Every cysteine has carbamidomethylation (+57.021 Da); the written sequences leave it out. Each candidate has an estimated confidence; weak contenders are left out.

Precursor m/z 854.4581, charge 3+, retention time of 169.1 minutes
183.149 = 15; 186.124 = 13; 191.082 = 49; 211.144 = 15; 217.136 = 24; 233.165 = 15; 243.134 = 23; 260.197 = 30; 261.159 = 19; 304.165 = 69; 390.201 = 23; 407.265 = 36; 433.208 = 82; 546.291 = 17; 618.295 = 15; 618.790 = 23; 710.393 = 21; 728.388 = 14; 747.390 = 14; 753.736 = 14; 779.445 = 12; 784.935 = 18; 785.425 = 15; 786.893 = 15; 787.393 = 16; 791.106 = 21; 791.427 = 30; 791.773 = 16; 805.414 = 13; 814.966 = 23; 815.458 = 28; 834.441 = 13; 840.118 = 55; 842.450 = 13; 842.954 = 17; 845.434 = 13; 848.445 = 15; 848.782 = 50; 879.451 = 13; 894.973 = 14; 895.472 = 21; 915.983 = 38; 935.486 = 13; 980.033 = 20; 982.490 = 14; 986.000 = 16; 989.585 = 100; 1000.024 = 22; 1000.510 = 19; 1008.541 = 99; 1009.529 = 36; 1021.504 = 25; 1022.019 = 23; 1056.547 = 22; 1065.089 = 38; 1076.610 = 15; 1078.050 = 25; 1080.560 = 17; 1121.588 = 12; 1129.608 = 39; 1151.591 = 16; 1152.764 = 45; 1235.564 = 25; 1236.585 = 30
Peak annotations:
| m/z | ion |
|---|---|
| 260.20 | y2 |
| 407.27 | y3 |
| 779.45 | y7 |
| 989.59 | y9 |
| 728.39 | y13 2+ |
| 784.94 | y14 2+ |
| 842.45 | y15 2+ |
| 915.98 | y16 2+ |
| 980.03 | y17 2+ |
| 1008.54 | y18 2+ |
| 1065.09 | y19 2+ |
| 710.39 | y19 3+ |
| 1129.61 | y20 2+ |
| 191.08 | b1 |
| 304.17 | b2 |
| 433.21 | b3 |
| 546.29 | b4 |
| 786.89 | b13 2+ |
| 986.00 | b17 2+ |
| 1021.50 | b18 2+ |
| 1078.05 | b19 2+ |
| 1151.59 | b20 2+ |
| 1000.02 | y18-NH3 2+ |
| 848.45 | precursor-H2O 3+ |
| 848.78 | precursor-NH3 3+ |
| 183.15 | internal-PL-CO |
| 186.12 | internal-GK |
| 211.14 | internal-PL |
| 233.17 | internal-IF-CO |
| 243.13 | internal-LE |
| 261.16 | internal-IF |
| 787.39 | b13 2+ 13C |
| 842.95 | y15 2+ 13C |
Candidate sequences:
1) [Carbamyl]-FLEIGKFDLSQNHPLGMAIFLK (prob. 99%)
Molecular formula: C120H185N29O31S
Precursor mass error: +0.5 ppm
Share of listed intensity explained: 61%
Backbone bonds with an ion: 15 of 21
From protein: Fatty acid synthase (FASN, P49327)
Position in protein: 1766-1787
Order not shown by the fragments: S10-H13, P14-L15, G16-M17, L21-K22

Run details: Taxonomy: Homo sapiens. The sample: run type: fraction series; material: cell lysate tryptic digest; method: 2D SCX-RP UHPLC-MS/MS, long gradients; fraction: SCX 100 mM salt step. Peptides were generated by digestion with trypsin. Frag. method: HCD.